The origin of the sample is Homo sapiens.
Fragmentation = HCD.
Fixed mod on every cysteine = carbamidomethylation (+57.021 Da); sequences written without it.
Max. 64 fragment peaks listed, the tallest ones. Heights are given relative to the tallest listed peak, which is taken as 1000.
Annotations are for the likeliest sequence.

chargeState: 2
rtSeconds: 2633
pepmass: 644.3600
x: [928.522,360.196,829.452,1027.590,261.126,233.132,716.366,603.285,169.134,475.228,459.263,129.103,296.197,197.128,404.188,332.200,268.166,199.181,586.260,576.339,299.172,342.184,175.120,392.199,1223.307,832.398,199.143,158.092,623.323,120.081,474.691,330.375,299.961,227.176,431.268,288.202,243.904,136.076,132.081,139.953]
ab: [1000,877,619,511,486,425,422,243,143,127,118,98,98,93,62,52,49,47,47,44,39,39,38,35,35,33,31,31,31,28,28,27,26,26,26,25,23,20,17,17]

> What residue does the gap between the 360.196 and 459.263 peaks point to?
The gap equals 99.067 and corresponds to valine (V), which has a residue mass of 99.068.

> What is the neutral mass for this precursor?
Applying (m/z − 1.00728) × 2 yields 1286.705 Da.

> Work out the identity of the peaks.
197.128: b2-CH4SO
199.143: int(VV)
199.181: int(LL-CO)
227.176: int(LL)
233.132: a2
261.126: b2
296.197: b3-CH4SO
332.200: a3
342.184: b3-H2O
360.196: b3
404.188: y3
431.268: a4
459.263: b4
475.228: y4
586.260: y5-NH3
603.285: y5
716.366: y6
829.452: y7
928.522: y8
1027.590: y9

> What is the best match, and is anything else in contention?
M(ox)LVVLLQANRD
Estimated confidence: 99%

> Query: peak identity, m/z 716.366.
The ion at m/z 716.366 is y6, corresponding to the last 6 residues (LQANRD), charge 1+.

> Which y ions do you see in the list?
y3, y4, y5, y6, y7, y8 and y9.

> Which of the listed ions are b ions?
b2, b3 and b4.